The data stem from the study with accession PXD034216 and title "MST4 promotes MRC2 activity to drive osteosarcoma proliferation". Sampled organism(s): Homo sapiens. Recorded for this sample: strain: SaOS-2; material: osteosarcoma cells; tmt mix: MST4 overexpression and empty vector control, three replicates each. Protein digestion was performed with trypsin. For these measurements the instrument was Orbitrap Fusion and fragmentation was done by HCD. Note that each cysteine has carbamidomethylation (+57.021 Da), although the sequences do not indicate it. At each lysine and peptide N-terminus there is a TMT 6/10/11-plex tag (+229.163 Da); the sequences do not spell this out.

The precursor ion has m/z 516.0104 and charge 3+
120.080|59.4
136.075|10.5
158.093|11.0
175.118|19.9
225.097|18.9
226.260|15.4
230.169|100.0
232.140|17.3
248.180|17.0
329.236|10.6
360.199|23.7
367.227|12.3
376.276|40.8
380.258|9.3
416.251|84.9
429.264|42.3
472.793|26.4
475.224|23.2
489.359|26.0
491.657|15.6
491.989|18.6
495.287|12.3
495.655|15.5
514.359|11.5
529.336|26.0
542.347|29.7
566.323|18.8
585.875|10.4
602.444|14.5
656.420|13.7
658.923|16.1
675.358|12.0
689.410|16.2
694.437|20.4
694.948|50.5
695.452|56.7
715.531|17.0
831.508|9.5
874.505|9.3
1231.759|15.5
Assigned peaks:
* 376.276 = y1
* 489.359 = y2
* 602.444 = y3
* 715.531 = y4
* 416.251 = b3^2
* 472.793 = b4^2
* 529.336 = b5^2
* 585.875 = b6^2
* 230.169 = tag ion
Call: EKDIIIK
P(correct): 50%
Alternative assignments: EKDLLIK (prob. 50%)